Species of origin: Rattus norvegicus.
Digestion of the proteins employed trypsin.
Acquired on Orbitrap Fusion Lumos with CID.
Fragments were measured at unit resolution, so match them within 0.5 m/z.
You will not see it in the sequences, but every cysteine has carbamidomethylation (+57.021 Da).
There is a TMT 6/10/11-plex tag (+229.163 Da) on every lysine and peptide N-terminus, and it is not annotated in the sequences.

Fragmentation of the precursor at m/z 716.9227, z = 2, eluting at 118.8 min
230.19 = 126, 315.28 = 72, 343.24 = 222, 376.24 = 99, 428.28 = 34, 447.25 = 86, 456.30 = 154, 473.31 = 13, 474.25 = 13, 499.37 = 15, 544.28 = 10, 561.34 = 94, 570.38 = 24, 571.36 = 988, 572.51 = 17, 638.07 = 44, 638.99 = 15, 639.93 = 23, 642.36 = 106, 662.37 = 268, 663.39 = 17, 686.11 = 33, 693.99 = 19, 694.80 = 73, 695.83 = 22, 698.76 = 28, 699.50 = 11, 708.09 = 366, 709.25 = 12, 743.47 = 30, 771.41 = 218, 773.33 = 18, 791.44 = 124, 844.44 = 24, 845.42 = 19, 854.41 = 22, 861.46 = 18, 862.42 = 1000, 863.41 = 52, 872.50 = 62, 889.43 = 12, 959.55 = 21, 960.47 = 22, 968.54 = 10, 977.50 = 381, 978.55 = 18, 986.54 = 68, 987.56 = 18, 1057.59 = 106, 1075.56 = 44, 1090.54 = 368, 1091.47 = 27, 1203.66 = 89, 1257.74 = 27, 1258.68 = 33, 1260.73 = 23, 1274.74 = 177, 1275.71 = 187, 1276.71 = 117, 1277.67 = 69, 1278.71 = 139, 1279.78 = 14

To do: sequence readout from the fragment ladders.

From precursor m/z 716.9227 and charge 2+, the neutral mass comes to 1431.831 Da.

Start at 19.018 (water plus a proton) and follow the y series from the C-terminus:
y1 376.24: +357.22 = K(+229.16)
y2 447.25: +71.01 = A
y3 561.34: +114.09 = N
y4 662.37: +101.03 = T
y5 791.44: +129.07 = E
y6 862.42: +70.98 = A
y7 977.50: +115.08 = D
y8 1090.54: +113.04 = L/I
The whole peptide (MH+) lies 342.30 above the last y ion, matching L/I with the terminal +229.16

b ladder (N-terminus first), start = proton (1.007):
b1 343.24: +342.23 = L/I with the terminal +229.16
b2 456.30: +113.06 = L/I
b3 571.36: +115.06 = D
b4 642.36: +71.00 = A
b5 771.41: +129.05 = E
b6 872.50: +101.09 = T
b7 986.54: +114.04 = N
b8 1057.59: +71.05 = A
From the final b ion to the full peptide (MH+, water subtracted): 357.24 = K(+229.16)

Result: LIDAETNAK, 1431.834 Da (calculated). These steps cannot tell L from I.

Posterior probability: 0.99
Annotated peaks: 315.28 is a1, 343.24 is b1, 376.24 is y1, 428.28 is a2, 447.25 is y2, 456.30 is b2, 561.34 is y3, 571.36 is b3, 572.51 is b3 M+1, 642.36 is b4, 662.37 is y4, 663.39 is y4 M+1, 708.09 is parent-H2O++, 743.47 is a5, 771.41 is b5, 791.44 is y5, 854.41 is b6-H2O, 862.42 is y6, 863.41 is y6 M+1, 872.50 is b6, 959.55 is y7-H2O, 960.47 is y7-NH3, 968.54 is b7-H2O, 977.50 is y7, 978.55 is y7 M+1, 986.54 is b7, 987.56 is b7 M+1, 1057.59 is b8, 1090.54 is y8, 1091.47 is y8 M+1